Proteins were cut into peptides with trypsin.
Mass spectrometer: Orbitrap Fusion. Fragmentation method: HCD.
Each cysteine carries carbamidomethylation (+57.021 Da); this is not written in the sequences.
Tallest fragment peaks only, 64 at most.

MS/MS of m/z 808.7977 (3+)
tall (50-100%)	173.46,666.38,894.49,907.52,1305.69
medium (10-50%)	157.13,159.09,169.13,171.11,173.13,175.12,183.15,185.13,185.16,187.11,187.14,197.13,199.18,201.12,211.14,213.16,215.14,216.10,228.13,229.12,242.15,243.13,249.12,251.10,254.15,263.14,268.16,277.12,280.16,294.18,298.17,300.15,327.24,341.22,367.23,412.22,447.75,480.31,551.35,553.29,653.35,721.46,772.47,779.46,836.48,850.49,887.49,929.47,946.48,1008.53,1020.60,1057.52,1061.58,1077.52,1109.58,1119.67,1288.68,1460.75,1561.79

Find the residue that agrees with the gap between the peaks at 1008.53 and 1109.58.
The spacing of 101.05 matches threonine (T), whose residue mass is 101.05.

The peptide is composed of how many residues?
Peptide length = 24 residues.

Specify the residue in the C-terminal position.
K, that is, lysine.

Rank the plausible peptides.
#1 IADPLGVIAGIVPVTNPTSTTIFK (confidence 99%)

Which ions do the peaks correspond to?
157.13 is a2, 169.13 is internal-VP-CO, 171.11 is internal-LG, 173.13 is internal-VT-CO, 183.15 is internal-PL-CO, 185.13 is b2, 185.16 is internal-VI-CO, 187.14 is internal-TI-CO, 197.13 is internal-VP, 201.12 is internal-VT, 211.14 is internal-PL, 213.16 is internal-VI, 215.14 is internal-TI, 216.10 is internal-TN, 242.15 is internal-IAG, 268.16 is internal-PLG, 280.16 is internal-PVT-H2O, 294.18 is y2, 298.17 is internal-PVT, 300.15 is b3, 341.22 is internal-GVIA, 367.23 is internal-PLGV, 412.22 is internal-PVTN, 447.75 is y8^2, 480.31 is internal-PLGVI, 551.35 is internal-PLGVIA, 653.35 is y12^2, 666.38 is b7, 779.46 is b8, 850.49 is b9, 894.49 is y8, 907.52 is b10, 1008.53 is y9, 1020.60 is b11, 1109.58 is y10, 1119.67 is b12, 1288.68 is y12-NH3, 1305.69 is y12

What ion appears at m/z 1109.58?
The identity of the m/z 1109.58 peak is y10: the last 10 residues (TNPTSTTIFK), charge 1+.